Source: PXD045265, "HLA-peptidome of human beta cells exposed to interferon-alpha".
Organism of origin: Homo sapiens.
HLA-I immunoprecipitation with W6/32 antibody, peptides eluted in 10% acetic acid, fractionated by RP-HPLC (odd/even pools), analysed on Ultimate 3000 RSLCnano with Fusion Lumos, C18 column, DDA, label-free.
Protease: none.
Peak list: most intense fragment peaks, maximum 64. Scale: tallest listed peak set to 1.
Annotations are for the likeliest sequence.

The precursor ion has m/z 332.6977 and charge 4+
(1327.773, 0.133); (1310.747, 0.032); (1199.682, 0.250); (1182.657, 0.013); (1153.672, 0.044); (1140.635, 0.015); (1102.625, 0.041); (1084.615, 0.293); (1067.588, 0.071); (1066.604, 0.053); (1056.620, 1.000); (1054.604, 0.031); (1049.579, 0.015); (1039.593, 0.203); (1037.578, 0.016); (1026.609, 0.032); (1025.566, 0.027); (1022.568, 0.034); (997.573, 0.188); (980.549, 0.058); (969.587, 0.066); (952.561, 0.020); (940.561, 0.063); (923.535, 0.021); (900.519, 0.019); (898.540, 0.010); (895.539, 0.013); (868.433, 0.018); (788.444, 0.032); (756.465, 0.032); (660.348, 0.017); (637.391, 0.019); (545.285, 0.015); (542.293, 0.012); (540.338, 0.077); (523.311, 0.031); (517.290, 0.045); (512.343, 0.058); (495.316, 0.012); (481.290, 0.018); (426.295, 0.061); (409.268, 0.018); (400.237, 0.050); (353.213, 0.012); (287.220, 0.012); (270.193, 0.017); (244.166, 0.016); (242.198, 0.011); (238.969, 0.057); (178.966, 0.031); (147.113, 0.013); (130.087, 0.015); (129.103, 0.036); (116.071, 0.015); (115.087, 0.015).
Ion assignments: y1 147.113 | y2 244.166 | y7 788.444 | b2 270.193 | b3 426.295 | b4 540.338 | b5 637.391 | b7 940.561 | b9 1084.615 | y1-H2O 129.103 | y1-NH3 130.087 | y10-H2O 1153.672 | b3-NH3 409.268 | b4-NH3 523.311 | b7-NH3 923.535 | b8-NH3 980.549 | b9-H2O 1066.604 | b9-NH3 1067.588 | a2 242.198 | a4 512.343 | a9 1056.620 | precursor 1327.773 | internal IRNP 481.290 | internal PFRGS 545.285
Peptide call: RIRNPFRGSPK
Probability correct: 0.99
Mods: none | Chemical formula: C58H98N22O14 | Theoretical neutral mass: 1326.7633 Da | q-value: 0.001 | Protein match: Zinc finger protein 638 (ZNF638, Q14966) | Residues: 544-554 | Neutral mass: 1326.762 Da | Residues the ladder does not order: R1-I2, F6-R7, G8-S9